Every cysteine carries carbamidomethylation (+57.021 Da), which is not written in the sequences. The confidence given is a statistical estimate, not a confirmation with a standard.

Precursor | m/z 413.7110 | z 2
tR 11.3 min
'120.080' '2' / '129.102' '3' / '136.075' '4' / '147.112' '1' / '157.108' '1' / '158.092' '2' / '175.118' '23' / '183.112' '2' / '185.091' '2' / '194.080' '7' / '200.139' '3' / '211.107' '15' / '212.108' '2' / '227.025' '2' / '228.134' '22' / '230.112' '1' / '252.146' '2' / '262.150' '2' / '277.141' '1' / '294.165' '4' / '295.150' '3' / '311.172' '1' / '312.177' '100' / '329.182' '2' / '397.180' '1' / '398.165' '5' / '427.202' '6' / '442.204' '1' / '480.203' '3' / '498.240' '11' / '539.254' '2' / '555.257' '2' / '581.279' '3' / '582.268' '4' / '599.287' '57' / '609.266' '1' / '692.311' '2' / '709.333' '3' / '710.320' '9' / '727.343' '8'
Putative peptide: VQTADHR [99%]
Modifications: none | Precursor error: -2.3 ppm | Matched intensity: 84% | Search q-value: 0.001 | From protein: Fascin (FSCN1, Q16658) | Location: 188-194 | Observed mass: 825.407 Da | Cleavage: one end was not made by the enzyme
Labelled peaks:
m/z 157.108: y1-H2O
m/z 158.092: y1-NH3
m/z 175.118: y1
m/z 200.139: a2
m/z 211.107: b2-NH3
m/z 228.134: b2
m/z 230.112: internal-QT
m/z 294.165: y2-H2O
m/z 295.150: y2-NH3
m/z 311.172: b3-H2O
m/z 312.177: y2
m/z 329.182: b3
m/z 427.202: y3
m/z 498.240: y4
m/z 581.279: y5-H2O
m/z 599.287: y5
m/z 709.333: y6-H2O
m/z 710.320: y6-NH3
m/z 727.343: y6

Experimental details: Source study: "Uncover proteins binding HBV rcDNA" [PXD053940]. The sample was sourced from Homo sapiens. Sample conditions: strain: HepG2-NTCP-K7; material: cell extract; time: 5 min; extract: streptavidin bead pull-down, urea elution. Digestion of the proteins employed trypsin. Acquisition: HCD on Orbitrap Exploris 480.